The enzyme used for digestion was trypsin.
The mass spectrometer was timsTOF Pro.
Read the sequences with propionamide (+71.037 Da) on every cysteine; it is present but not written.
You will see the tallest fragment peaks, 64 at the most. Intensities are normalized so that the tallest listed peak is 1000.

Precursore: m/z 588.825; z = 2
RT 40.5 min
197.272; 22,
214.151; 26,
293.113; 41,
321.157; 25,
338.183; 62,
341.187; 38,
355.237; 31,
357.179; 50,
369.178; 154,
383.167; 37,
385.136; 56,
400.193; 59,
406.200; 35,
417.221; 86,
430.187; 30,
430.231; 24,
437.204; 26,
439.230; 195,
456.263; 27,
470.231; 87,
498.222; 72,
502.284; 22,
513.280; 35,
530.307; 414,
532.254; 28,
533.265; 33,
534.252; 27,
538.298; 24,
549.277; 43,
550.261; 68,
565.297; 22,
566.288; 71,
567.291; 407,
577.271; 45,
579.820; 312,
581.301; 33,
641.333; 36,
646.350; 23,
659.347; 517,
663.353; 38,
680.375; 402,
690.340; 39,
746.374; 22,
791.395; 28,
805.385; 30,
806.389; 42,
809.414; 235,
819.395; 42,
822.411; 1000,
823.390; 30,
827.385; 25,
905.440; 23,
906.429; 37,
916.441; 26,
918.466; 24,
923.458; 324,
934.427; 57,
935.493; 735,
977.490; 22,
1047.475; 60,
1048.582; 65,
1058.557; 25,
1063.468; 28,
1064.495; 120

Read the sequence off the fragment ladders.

Precursor m/z 588.825, charge 2+, neutral mass 1175.635 Da.

From the C-terminus, the y series, with water plus one proton (19.018) as its origin:
y 417.221: +398.203 = a stretch that the mass alone does not identify
y 530.307: +113.086 = L/I
y 659.347: +129.040 = E
y 822.411: +163.064 = Y
y 935.493: +113.082 = L/I
y 1048.582: +113.089 = L/I
Last y ion to whole peptide (MH+): 128.06 = Q

The steps fix QLLYEL[398.203], where a mass stands for residues that they leave open. Mass does not tell L from I, so L stands for either.

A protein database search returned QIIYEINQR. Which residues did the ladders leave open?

398.203 Da is NQR, whose residues add up to 398.203.
Total: 1175.630 Da calculated, 1175.635 Da from the precursor.

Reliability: 99%
Labelled peaks: internal YE at 293.113, b3 at 355.237, internal EIN at 357.179, y3-NH3 at 400.193, internal IYE at 406.200, y3 at 417.221, y4-NH3 at 513.280, y4 at 530.307, precursor-H2O²⁺ at 579.820, y5-H2O at 641.333, y5 at 659.347, y6-NH3 at 805.385, y6 at 822.411, y7-NH3 at 918.466, y7 at 935.493, y8 at 1048.582